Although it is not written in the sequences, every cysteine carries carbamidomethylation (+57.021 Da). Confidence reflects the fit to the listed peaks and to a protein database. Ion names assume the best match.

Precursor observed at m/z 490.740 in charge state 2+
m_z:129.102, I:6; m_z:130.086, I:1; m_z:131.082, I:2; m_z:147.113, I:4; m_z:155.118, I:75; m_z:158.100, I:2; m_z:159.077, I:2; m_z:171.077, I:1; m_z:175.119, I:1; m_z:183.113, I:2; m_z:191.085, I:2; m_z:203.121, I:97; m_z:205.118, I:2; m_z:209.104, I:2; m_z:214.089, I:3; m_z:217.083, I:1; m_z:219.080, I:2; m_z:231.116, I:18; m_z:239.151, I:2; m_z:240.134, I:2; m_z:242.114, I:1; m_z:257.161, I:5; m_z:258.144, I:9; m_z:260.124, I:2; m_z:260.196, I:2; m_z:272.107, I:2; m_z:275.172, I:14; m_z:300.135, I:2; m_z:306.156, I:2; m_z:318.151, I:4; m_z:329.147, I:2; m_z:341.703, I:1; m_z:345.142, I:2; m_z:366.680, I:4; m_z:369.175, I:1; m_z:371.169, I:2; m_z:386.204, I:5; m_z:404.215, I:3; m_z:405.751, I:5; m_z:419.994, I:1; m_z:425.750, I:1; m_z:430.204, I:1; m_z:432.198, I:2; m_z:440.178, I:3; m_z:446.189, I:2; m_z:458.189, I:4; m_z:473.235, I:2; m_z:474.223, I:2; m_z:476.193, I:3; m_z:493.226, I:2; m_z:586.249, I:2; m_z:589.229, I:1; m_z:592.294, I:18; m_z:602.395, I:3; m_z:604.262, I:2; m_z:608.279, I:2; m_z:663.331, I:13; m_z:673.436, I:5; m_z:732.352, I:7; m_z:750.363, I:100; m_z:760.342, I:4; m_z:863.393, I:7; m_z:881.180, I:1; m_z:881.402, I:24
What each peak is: y1 +K at 147.113, y2 +Q at 275.172, y3 +E at 404.215, y5 +TS at 592.294, y6 +A at 663.331, y7 +S at 750.363, y8 +M at 881.402, b2 +VM at 231.116, b3 +S at 318.151, y1-H2O at 129.102, y1-NH3 at 130.086, y2-H2O at 257.161, y2-NH3 at 258.144, y3-H2O at 386.204, y4-H2O at 473.235, y4-NH3 at 474.223, y7-H2O at 732.352, y7-H2O^2 at 366.680, y8-H2O at 863.393, y8-H2O^2 at 432.198, b3-H2O at 300.135, a2 at 203.121, SA-CO internal at 131.082, SA internal at 159.077, MS-CO internal at 191.085, SE internal at 217.083, MS internal at 219.080, SAT-H2O internal at 242.114, SAT internal at 260.124, SEQ internal at 345.142, TSEQ internal at 446.189
Proposed sequence: VMSATSEQK
Match probability: 99%
Runners-up: none in contention
Calculated mass: 979.4644 Da
Cleavages seen: 7 of 8
Source protein: Vitellogenin domain-containing protein (apobb.1, A0A8C4GX89)
Precursor neutral mass: 979.465 Da
Order taken from the database: T5-S6

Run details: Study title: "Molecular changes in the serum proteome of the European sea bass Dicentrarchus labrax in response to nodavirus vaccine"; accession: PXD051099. In terms of species, the sample is from Dicentrarchus labrax. Experimental condition: material: blood serum. Protein digestion was performed with trypsin. Instrument for these spectra: Orbitrap Exploris 480.